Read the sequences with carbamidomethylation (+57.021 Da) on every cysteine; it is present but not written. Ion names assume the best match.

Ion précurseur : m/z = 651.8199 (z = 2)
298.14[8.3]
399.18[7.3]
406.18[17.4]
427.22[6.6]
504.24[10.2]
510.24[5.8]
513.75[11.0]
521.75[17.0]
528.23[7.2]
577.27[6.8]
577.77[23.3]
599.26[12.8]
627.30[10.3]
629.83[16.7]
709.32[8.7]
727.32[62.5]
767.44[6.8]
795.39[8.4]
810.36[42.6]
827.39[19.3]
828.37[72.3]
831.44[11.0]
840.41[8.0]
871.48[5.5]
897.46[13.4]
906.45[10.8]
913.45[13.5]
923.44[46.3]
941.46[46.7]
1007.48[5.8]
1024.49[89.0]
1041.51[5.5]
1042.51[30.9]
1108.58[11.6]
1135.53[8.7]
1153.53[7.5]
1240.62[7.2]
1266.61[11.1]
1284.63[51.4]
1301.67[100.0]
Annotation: b10-H2O (1024.49), b8 (828.37), b7 (727.32), b9 (941.46), b9-H2O (923.44), b8-H2O (810.36), b10 (1042.51), b6 (599.26), b7-H2O (709.32), b11-H2O (1153.53), b5 (528.23)
Matches: {"TPAEEAQTLTEL": "98%"}
Modified residues: none | Monoisotopic mass: 1301.6351 Da | Protein: Letm1 RBD domain-containing protein (PDIGIT_LOCUS2231, A0A9W4U4E5) | Location: 103-114 | Protein's organism: Periconia digitata | Peptide ends: one end was not made by the enzyme | Order taken from the database: T1-E5, E11-L12

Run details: Sample source (organism): Periconia digitata. The sample: strain: Y3 (CNCM I-4278); material: mycelium. Proteins were digested with trypsin. The instrument used was timsTOF Pro.